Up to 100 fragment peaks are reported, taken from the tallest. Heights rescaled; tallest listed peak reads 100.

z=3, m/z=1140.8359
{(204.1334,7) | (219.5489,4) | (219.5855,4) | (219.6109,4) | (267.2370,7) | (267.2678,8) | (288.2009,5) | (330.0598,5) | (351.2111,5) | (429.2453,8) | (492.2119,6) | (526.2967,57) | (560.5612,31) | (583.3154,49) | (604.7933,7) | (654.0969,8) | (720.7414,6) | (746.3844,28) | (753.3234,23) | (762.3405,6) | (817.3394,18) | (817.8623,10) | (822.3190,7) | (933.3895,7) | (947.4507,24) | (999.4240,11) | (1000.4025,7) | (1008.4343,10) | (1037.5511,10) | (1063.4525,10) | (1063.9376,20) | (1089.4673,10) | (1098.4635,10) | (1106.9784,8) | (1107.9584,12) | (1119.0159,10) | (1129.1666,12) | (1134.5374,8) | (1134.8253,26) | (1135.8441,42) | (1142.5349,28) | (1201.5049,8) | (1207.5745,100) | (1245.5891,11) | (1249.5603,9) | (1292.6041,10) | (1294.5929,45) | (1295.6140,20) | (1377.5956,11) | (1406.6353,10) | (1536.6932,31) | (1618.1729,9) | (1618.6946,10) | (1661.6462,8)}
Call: PSYGSGYQSHQGQQQSYNQSPYSNYGPPQGK as its M+1 isotope
Match probability: 0.85
PTMs: none
Explained intensity: 56%
From protein: Interleukin enhancer-binding factor 3 (ILF3, Q12906)
Residues: 743-773
Taxon: Homo sapiens
Residues whose order the peaks leave open: P1-S5, G6-Q13, S16-Y17, P21-Y22, S23-N24, P28-Q29, G30-K31
Fragment assignments: 204.1334 is y2+ | 429.2453 is y4+ | 526.2967 is y5+ | 583.3154 is y6+ | 746.3844 is y7+ | 947.4507 is y9+ | 1207.5745 is y11+ | 1294.5929 is y12+ | 1536.6932 is y14+ | 492.2119 is b5+ | 1377.5956 is b13+ | 753.3234 is b14++ | 817.3394 is b15++ | 999.4240 is b18++ | 1063.4525 is b19++ | 1106.9784 is b20++ | 933.3895 is b17-H2O++ | 1098.4635 is b20-NH3++ | 1134.8253 is p-NH3+++

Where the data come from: Taxonomy: Homo sapiens. Sample conditions: strain: NB4; material: cells; medium: RPMI-1640; method: label-free nanoLC-MS/MS, Q Exactive, Top10 HCD. Peptides were generated by digestion with trypsin. Which fragmentation method? HCD.